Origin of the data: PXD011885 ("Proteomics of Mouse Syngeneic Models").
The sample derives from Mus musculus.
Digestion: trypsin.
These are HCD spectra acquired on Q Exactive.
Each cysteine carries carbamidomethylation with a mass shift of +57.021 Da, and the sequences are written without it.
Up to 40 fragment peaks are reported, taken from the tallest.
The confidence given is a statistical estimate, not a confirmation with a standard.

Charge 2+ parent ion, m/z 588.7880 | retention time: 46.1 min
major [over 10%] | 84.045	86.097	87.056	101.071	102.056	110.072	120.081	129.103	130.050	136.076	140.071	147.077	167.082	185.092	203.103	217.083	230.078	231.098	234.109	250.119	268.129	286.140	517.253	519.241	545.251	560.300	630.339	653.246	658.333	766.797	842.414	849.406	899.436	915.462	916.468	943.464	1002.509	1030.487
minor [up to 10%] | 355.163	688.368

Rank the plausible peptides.
REQMLPSTSQ (prob. 99%)

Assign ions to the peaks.
imm(E-H2O) 84.045, imm(L/I) 86.097, imm(Q) 101.071, imm(E) 102.056, y1-NH3+ 130.050, y1+ 147.077, int PS-H2O 167.082, int PS 185.092, y2-NH3+ 217.083, y2+ 234.109, int PST-H2O 268.129, int PST 286.140, a4+ 517.253, y5+ 519.241, b4+ 545.251, a5+ 630.339, b5+ 658.333, b7+ 842.414, b8+ 943.464

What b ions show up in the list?
b4, b5, b7 and b8.

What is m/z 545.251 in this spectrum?
Ion: b4+. m/z: 545.251. Corresponds to the first 4 residues (REQM), charge 1+.

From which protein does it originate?
Acylglycerol kinase, mitochondrial (Agk, Q9ESW4), residues 412 to 421.

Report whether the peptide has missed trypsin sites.
1: after R1.